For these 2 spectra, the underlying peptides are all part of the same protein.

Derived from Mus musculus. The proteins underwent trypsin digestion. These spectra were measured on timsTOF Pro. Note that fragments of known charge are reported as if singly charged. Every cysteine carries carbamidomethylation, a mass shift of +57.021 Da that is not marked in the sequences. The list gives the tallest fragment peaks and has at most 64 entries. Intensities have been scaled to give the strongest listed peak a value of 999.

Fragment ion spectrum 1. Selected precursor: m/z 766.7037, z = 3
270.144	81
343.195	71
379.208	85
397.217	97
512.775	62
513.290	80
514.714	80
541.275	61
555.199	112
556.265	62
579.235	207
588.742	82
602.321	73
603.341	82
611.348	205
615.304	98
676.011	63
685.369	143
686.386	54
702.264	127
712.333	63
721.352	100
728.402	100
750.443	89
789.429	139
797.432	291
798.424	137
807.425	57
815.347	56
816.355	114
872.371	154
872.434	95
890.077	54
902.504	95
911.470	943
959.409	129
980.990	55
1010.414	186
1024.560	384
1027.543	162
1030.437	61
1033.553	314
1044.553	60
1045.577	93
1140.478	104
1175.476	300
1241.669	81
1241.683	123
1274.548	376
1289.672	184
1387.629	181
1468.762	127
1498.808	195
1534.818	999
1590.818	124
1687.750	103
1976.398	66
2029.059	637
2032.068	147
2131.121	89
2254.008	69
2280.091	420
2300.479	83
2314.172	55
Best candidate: HCQEFLGSSEVINWK(hib)QHL, high
Peak identities:
* 911.470 = y6
* 1024.560 = y7
* 1274.548 = b11
* 1175.476 = b10
* 797.432 = y5
* 579.235 = b10-H2O 2+
* 611.348 = y4
* 1387.629 = b12
* 872.371 = b7
* 959.409 = b8
* 702.264 = b5
* 555.199 = b4
* 1687.750 = b14
* 397.217 = y3
* 379.208 = y3-H2O
* 514.714 = b9-H2O 2+
* 512.775 = y7 2+
* 815.347 = b6

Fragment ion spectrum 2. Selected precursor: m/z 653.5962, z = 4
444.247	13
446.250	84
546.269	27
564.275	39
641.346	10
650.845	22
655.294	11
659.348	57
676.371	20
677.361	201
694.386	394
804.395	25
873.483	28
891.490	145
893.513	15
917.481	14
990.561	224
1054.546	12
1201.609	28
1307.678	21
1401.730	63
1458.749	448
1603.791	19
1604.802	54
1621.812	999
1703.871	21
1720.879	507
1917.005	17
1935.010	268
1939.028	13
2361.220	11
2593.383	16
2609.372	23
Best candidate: HLPESLK(hib)VYGTVFHINQGNPFK, high
Peak identities:
* 1621.812 = y14
* 1720.879 = y15
* 1458.749 = y13
* 1935.010 = y16
* 990.561 = b8
* 677.361 = b6
* 891.490 = b7
* 446.250 = b7 2+
* 1401.730 = y12
* 659.348 = b6-H2O
* 564.275 = b5
* 1201.609 = y10
* 873.483 = b7-H2O
* 546.269 = b5-H2O
* 804.395 = y7
* 650.845 = y11 2+
* 1603.791 = y14-H2O
* 1917.005 = y16-H2O
* 917.481 = y8
* 1054.546 = y9
* 2361.220 = y20
* 641.346 = b16 3+

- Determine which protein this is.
  Glycine N-acyltransferase-like protein Keg1 (Keg1, Q9DCY0).

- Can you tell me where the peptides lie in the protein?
  HLPESLKVYGTVFHINQGNPFK (20-41), HCQEFLGSSEVINWKQHL (84-101).

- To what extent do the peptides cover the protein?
  Coverage = 40/295 residues = 14%.